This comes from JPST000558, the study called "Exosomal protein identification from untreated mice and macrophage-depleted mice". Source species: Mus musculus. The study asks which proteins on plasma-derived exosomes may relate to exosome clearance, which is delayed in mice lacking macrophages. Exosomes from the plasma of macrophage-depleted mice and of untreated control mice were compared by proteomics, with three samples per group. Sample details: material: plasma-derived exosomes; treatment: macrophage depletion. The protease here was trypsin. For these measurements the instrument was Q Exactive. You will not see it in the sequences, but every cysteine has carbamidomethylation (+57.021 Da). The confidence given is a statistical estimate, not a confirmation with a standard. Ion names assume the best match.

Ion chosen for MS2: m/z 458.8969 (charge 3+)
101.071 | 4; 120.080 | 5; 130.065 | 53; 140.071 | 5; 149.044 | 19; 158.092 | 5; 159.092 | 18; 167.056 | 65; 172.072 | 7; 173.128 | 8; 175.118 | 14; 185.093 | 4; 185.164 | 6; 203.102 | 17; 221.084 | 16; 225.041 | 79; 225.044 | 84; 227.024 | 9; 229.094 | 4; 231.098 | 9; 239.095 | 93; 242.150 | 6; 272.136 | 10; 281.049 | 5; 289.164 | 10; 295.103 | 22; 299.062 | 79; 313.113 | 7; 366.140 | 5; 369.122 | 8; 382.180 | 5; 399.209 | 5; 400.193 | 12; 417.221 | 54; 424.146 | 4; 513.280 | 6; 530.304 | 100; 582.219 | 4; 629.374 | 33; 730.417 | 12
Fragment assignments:
ion	m/z
y1	175.118
y2	289.164
y3	417.221
y4	530.304
y5	629.374
y6	730.417
b2	231.098
y1-NH3	158.092
y2-NH3	272.136
y3-H2O	399.209
y3-NH3	400.193
y4-NH3	513.280
a2	203.102
internal NGG	229.094
immonium Q	101.071
immonium W	159.092
Sequence: TENGGWTVIQNR, firm
Mods: none | Chemical formula: C58H91N19O20 | Calculated monoisotopic mass: 1373.6688 Da | Precursor error: +0.1 ppm | Share of listed intensity explained: 34% | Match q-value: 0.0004 | Residues the ladder does not order: T1-E2, N3-W6